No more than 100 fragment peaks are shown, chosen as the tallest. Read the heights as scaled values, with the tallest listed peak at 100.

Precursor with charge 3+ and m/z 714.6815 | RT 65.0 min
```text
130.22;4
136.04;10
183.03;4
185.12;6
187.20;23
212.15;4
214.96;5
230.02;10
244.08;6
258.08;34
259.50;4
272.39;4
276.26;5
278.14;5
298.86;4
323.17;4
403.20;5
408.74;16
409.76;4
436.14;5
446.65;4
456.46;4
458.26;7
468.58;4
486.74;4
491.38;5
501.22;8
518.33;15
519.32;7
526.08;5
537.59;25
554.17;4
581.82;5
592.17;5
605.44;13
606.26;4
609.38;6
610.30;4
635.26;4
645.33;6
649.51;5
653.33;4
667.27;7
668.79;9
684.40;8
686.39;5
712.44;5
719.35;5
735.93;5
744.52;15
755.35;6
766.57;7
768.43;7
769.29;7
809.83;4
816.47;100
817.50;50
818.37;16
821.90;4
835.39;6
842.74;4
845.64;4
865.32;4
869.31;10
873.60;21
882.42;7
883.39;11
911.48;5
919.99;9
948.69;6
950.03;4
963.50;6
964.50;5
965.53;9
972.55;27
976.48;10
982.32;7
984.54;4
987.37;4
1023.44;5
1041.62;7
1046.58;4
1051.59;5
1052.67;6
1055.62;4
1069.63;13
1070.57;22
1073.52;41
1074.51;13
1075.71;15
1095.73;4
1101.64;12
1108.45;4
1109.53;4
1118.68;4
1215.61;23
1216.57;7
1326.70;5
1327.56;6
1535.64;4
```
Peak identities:
* 816.47 = y7
* 817.50 = y7 13C
* 1073.52 = y9
* 537.59 = y9++
* 408.74 = y7++
* 518.33 = y4
* 1074.51 = y9 13C
* 605.44 = y5
* 1069.63 = b11
* 976.48 = y8
* 965.53 = b10-NH3
* 501.22 = y4-NH3
* 667.27 = b7
* 766.57 = b8
* 519.32 = y4 13C
* 719.35 = y6
* 1326.70 = b13
* 712.44 = b14++
* 984.54 = b19++
* 606.26 = y5 13C
* 1055.62 = y9-H2O
Putative IDs:
1. LPPQSSGVDTSPC[+57.0215]PNSPVFR | confident, 99%
Modifications: carbamidomethylation on C13 | Chemical formula: C92H144N26O31S | Calculated mass: 2141.0212 Da | Intensity explained: 38% | Bonds covered: 9 of 19 | Protein: Breast cancer anti-estrogen resistance protein 3 (BCAR3, O75815) | Position in protein: 348-367 | Protein's organism: Homo sapiens | Precursor neutral mass: 2141.023 Da | Residues whose order the peaks leave open: L1-G7, D9-S11, P17-F19

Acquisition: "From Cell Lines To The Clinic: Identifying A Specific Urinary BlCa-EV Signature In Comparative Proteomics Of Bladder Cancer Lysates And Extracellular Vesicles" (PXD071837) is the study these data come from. Taxon: Homo sapiens. Proteolysis: trypsin. Instrument = Orbitrap Eclipse; fragmentation = HCD. The fragment scans are low resolution (about ±0.5 m/z).